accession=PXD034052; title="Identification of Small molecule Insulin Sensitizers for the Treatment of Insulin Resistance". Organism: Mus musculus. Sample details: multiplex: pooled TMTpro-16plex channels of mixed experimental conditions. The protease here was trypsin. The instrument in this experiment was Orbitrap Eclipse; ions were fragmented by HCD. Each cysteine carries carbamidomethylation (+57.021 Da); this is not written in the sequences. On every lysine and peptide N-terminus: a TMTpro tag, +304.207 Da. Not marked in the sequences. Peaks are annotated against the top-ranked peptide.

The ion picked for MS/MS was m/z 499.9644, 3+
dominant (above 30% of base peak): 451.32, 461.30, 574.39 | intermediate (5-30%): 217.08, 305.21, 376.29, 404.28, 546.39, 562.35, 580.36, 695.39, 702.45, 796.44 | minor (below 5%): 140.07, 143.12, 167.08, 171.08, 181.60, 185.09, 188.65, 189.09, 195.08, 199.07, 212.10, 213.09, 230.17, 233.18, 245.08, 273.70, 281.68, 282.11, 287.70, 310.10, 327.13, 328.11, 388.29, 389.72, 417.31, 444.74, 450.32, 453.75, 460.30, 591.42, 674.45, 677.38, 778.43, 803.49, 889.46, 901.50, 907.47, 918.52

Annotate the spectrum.
int TD-28 at 189.09, int TD-18 at 199.07, int TD at 217.08, int DE at 245.08, y2-18(2+) at 281.68, intact tag at 305.21, a1 at 376.29, y4-18(2+) at 389.72, b1 at 404.28, y1 at 451.32, y5-18(2+) at 453.75, b2 at 461.30, a3 at 546.39, y2-18 at 562.35, b3 at 574.39, y2 at 580.36, a4 at 674.45, y3-18 at 677.38, y3 at 695.39, b4 at 702.45, y4-18 at 778.43, y4 at 796.44, b5 at 803.49, b6-17 at 901.50, y5-17 at 907.47, b6 at 918.52

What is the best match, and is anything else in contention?
VGIQTDEK 99%